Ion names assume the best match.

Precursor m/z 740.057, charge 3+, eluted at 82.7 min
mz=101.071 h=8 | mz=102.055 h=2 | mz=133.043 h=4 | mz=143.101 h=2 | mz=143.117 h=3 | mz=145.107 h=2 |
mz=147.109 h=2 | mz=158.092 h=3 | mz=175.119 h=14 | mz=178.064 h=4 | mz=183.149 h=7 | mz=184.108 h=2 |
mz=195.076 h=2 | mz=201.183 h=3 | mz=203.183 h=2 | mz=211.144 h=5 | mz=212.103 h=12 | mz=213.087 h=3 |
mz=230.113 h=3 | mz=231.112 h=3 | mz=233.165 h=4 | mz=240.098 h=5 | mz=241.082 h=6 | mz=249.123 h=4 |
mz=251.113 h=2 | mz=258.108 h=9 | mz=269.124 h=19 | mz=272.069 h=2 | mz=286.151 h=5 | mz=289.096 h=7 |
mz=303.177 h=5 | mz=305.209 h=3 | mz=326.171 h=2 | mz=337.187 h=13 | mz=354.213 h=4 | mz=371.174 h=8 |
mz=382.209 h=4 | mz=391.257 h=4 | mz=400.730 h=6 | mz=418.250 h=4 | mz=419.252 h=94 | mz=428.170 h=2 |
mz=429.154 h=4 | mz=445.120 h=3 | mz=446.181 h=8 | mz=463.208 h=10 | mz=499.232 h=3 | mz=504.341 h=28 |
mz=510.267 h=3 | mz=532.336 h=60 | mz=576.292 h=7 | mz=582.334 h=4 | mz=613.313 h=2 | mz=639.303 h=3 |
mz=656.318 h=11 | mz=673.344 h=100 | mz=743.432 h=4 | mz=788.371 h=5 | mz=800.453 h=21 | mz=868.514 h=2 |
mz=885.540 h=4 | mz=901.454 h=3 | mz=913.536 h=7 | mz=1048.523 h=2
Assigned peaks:
101.071,imm. Q
102.055,imm. E
133.043,imm. C(cam)
158.092,y1-NH3
175.119,y1
183.149,internal IP-CO
184.108,internal PN-CO
211.144,internal IP
212.103,internal PN
213.087,internal DP
230.113,internal QE-CO
240.098,internal QE-H2O
258.108,internal QE
269.124,internal PNG
286.151,y2-NH3
289.096,internal C[Carbamidomethyl]Q
303.177,y2
305.209,intact tag
326.171,internal LDP
371.174,internal PLC[Carbamidomethyl]
382.209,internal IPNG
391.257,a1
419.252,b1
446.181,y3-NH3
463.208,y3
499.232,internal PLC[Carbamidomethyl]Q
504.341,a2
510.267,internal PNGLQ
532.336,b2
576.292,y4
639.303,internal PNGLQE
656.318,y5-NH3
673.344,y5
743.432,b4
788.371,y6
800.453,b5
885.540,a6
901.454,y7
913.536,b6
1048.523,y8
Likeliest peptide: [iTRAQ8plex]-NIPNGLQEFLDPLC[Carbamidomethyl]QR (prob. 0.99)
Elemental formula: C90[13C]7H156N27[15N]O29S
Cleavages seen: 13 of 15
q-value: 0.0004
Neutral mass: 2217.149 Da

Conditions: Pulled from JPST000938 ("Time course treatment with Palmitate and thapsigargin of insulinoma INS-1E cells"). Organism of origin: Rattus rattus. Conditions of this sample: material: INS-1E insulinoma cells; strain: INS-1E. Proteolysis: trypsin. Note that the data were acquired on LTQ Orbitrap Velos with HCD fragmentation.